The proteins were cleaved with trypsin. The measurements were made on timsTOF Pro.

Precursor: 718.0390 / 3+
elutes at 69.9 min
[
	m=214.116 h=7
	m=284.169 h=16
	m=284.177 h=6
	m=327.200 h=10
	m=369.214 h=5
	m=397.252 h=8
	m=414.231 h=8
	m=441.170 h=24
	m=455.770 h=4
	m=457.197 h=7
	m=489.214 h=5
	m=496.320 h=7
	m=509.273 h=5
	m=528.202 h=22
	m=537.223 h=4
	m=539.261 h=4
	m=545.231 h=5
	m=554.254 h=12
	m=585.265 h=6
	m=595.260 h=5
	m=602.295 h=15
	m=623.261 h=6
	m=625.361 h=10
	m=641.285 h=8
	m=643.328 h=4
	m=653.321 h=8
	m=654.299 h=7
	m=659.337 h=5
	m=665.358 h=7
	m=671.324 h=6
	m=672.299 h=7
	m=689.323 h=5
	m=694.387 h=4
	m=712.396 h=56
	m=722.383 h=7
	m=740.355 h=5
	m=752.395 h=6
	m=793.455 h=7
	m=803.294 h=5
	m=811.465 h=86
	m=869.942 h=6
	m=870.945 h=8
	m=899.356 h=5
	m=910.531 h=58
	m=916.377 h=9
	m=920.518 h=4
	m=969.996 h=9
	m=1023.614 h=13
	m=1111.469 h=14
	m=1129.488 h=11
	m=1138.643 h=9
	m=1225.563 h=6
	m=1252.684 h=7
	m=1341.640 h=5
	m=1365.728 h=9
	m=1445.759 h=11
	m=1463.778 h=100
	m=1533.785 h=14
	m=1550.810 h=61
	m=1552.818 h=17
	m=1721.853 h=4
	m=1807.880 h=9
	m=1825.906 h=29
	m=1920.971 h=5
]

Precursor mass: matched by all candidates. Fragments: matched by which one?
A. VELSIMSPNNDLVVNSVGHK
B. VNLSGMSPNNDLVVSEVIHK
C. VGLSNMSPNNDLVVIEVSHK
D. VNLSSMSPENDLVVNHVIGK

B, sequence VNLSGMSPNNDLVVSEVIHK.

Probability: 99%
Fragment matches:
y2	284.17
y3	397.25
y4	496.32
y5	625.36
y6	712.40
y7	811.47
y8	910.53
y8²⁺	455.77
y9	1023.61
y10	1138.64
y11	1252.68
y13	1463.78
y14	1550.81
y16²⁺	869.94
y17	1825.91
y18²⁺	970.00
b2	214.12
b3	327.20
b4	414.23
b6	602.30
b7	689.32
b11	1129.49
b13	1341.64
y6-H2O	694.39
y7-H2O	793.46
y13-H2O	1445.76
y14-NH3	1533.79
y16-NH3	1721.85
y17-H2O	1807.88
y18-H2O	1920.97
b6-NH3	585.27
b7-NH3	672.30
b11-H2O	1111.47
int(PNND)	441.17
int(PNNDL)	554.25
int(PNNDLV)	653.32